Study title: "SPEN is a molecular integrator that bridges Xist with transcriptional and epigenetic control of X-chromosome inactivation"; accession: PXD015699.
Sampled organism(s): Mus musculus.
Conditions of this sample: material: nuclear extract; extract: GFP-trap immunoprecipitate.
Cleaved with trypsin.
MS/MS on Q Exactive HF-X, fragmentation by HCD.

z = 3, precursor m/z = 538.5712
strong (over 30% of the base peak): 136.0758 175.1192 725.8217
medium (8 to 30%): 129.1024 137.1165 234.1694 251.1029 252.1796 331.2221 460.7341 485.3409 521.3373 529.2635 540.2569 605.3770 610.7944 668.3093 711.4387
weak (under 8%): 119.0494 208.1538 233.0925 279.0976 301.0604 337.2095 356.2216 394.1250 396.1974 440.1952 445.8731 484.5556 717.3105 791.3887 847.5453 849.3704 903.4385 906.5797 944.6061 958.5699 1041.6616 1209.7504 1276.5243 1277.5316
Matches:
  YDDYHHERWHR, probability 99%
Calculated mass: 1612.6920 Da; Species: Mus musculus
Ions assigned: 136.08 is immonium Y | 175.12 is y1 | 251.10 is a2 | 279.10 is b2 | 394.13 is b3 | 445.87 is y9 3+ | 460.73 is y6 2+ | 529.26 is y7 2+ | 610.79 is y8 2+ | 668.31 is y9 2+ | 717.31 is y10-NH3 2+ | 725.82 is y10 2+ | 903.44 is y6-NH3